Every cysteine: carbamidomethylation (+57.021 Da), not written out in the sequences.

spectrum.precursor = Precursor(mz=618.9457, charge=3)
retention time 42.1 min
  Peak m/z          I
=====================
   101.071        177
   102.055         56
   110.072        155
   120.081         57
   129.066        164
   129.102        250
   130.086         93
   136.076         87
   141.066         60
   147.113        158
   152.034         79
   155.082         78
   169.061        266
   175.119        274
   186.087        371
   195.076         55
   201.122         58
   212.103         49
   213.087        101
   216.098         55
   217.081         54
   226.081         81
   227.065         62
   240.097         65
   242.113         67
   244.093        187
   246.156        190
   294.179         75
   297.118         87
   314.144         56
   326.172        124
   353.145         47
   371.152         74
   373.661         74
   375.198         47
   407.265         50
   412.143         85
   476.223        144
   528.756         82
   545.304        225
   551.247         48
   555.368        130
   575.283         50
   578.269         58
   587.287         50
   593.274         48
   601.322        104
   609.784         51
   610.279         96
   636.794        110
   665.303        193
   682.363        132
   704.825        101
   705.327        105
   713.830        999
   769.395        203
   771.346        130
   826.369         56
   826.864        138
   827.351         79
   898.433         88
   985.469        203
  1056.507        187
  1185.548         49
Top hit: GQQDPGSEASESHGLEAR (99%)
Modifications: none; Elemental formula: C73H115N25O32; Calculated monoisotopic mass: 1853.8140 Da; Precursor error: +0.7 ppm; Explained intensity: 68%; Species: Mus musculus; Residues whose order the peaks leave open: G1-Q2, G14-L15
Identified fragments: 101.071 -> Imm-Q, 102.055 -> Imm-E, 110.072 -> Imm-H, 155.082 -> internal-PG, 169.061 -> b2-NH3, 175.119 -> y1, 186.087 -> b2, 213.087 -> internal-DP, 216.098 -> internal-QD-CO, 217.081 -> internal-SE, 242.113 -> internal-PGS, 244.093 -> internal-QD, 246.156 -> y2, 297.118 -> b3-NH3, 314.144 -> b3, 375.198 -> y3, 412.143 -> b4-NH3, 528.756 -> y10^2+, 545.304 -> y5, 593.274 -> y11^2+, 636.794 -> y12^2+, 665.303 -> y13^2+, 682.363 -> y6, 704.825 -> y14-H2O^2+, 705.327 -> y14-H2O^2+ 13C, 713.830 -> y14^2+, 769.395 -> y7, 771.346 -> y15^2+, 826.369 -> y16-H2O^2+, 826.864 -> y16-NH3^2+, 898.433 -> y8, 985.469 -> y9, 1056.507 -> y10, 1185.548 -> y11

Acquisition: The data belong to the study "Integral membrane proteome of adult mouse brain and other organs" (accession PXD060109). Organism: Mus musculus. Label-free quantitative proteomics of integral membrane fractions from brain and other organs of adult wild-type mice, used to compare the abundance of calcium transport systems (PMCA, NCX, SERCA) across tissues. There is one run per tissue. Sample details: genotype: wild type; material: lung; extract: integral membrane fraction (carbonate-extracted); time: adult. Digested with trypsin.